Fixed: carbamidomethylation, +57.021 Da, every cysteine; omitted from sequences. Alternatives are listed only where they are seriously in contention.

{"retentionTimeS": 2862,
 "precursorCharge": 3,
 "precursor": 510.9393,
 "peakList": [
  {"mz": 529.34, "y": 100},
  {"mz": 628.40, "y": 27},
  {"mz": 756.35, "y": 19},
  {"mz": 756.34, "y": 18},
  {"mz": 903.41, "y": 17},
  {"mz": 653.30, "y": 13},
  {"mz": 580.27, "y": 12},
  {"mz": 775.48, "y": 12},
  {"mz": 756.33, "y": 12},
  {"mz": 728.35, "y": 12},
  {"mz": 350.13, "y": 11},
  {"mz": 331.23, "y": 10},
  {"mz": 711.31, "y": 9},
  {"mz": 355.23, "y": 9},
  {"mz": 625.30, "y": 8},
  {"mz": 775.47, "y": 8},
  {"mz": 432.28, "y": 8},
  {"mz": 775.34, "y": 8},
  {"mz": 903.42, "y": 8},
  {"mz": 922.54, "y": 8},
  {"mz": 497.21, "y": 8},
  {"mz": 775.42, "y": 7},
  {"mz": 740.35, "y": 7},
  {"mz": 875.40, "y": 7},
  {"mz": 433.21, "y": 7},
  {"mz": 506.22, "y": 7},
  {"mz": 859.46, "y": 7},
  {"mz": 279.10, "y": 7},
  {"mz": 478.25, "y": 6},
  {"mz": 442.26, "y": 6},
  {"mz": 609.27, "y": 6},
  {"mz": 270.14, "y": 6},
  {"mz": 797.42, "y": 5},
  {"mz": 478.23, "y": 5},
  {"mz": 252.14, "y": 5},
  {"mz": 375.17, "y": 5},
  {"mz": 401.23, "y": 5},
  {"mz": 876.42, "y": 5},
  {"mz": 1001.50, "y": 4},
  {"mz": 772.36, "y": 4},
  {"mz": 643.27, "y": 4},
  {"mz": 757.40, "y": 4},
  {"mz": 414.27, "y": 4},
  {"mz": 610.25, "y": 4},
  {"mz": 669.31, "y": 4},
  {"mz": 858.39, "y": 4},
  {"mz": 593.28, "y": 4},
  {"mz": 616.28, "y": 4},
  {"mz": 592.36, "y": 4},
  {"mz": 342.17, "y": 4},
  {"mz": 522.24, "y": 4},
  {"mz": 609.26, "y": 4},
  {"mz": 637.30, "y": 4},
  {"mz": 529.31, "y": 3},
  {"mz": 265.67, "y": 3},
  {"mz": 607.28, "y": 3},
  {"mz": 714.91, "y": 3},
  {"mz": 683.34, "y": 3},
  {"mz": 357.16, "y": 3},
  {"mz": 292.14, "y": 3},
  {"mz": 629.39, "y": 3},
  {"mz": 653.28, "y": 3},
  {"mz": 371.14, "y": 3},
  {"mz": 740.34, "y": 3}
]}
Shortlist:
1. MKDYAFFVPTALK | 0.99
Calculated monoisotopic mass: 1529.7952 Da; Error: +0.6 ppm; Bonds covered: 7 of 12; Observed mass: 1529.796 Da
Assignments:
mz,ion
252.14,int PTA-H2O
270.14,int PTA
279.10,int DY
331.23,y3
350.13,int DYA
357.16,b3-H2O
375.17,b3
414.27,y4-H2O
432.28,y4
478.23,int KDYA
497.21,int DYAF
529.34,y5
609.27,b5
628.40,y6
728.35,a6
756.34,b6
775.47,y7
903.41,b7
922.54,y8

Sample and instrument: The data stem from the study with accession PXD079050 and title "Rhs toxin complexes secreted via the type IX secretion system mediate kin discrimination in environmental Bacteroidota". Species sampled: Chryseobacterium nematophagum. Experimental condition: material: culture supernatant (secreted proteins); time: overnight culture; extract: TCA precipitation. Proteins were cut into peptides with trypsin. Analysis was carried out on timsTOF HT.